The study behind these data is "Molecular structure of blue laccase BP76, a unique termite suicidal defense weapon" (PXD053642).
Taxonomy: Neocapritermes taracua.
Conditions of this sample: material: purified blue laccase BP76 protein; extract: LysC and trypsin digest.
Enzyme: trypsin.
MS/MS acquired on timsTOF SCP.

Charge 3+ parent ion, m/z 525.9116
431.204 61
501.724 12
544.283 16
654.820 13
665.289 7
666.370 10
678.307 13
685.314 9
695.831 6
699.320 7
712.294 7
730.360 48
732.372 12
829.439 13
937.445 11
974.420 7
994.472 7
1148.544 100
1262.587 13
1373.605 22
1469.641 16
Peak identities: 431.204 y3 +HM[+15.9949]K, 544.283 y4 +I, 730.360 y5 +W, 994.472 y7 +TY, 1148.544 y9 +PG, 1262.587 y10 +N, 695.831 y11(2+) +Q, 666.370 y5-CH4SO, 1373.605 y11-NH3, 665.289 b7-H2O
Sequence: ANQNPGTYWIHM[+15.9949]K
Confidence: 0.99
Molecular formula: C70H102N20O20S
Monoisotopic mass: 1574.7300 Da
Mass error: -10.8 ppm
Explained intensity: 71%
Protein match: Laccase BP76 (A0A0S3AND7)
Observed mass: 1574.713 Da
Peptide ends: one end was not made by the enzyme
Order taken from the database: A1-N2, P5-G6, T7-Y8, H11-K13